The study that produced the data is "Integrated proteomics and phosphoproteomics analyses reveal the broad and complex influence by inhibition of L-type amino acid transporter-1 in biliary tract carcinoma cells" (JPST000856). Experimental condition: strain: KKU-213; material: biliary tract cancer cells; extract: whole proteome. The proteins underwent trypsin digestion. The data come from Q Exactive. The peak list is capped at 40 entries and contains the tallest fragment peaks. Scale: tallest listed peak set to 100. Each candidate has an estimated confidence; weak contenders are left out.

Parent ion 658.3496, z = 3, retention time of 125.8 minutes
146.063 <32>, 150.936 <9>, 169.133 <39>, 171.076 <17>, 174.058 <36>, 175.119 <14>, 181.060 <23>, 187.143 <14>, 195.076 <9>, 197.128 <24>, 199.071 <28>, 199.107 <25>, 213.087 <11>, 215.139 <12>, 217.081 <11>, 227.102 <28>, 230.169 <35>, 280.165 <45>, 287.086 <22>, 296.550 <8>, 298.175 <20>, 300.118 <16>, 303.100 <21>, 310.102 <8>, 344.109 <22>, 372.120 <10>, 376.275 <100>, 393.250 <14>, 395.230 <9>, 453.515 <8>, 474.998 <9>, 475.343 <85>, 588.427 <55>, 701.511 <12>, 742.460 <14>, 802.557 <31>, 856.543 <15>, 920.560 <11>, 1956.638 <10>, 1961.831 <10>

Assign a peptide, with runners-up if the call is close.
[+42.0106]-MESETEPEPVTLLVK[+229.1629] [0.99]

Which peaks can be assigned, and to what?
376.275 -> y1 +K[+229.1629], 475.343 -> y2 +V, 588.427 -> y3 +L, 701.511 -> y4 +L, 802.557 -> y5 +T, 174.058 -> b1 +[+42.0106]-M, 303.100 -> b2 +E, 372.120 -> b3-H2O, 146.063 -> a1, 169.133 -> int PV-CO, 187.143 -> int TL-CO, 197.128 -> int PV, 199.071 -> int ES-H2O, 199.107 -> int EP-CO, 215.139 -> int TL, 217.081 -> int ES, 227.102 -> int EP, 280.165 -> int PVT-H2O, 298.175 -> int PVT, 230.169 -> intact tag

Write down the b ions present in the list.
b1 and b2.

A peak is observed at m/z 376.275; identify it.
The ion at m/z 376.275 is y1, corresponding to the last residue (K), charge 1+.

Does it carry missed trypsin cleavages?
Count: 0.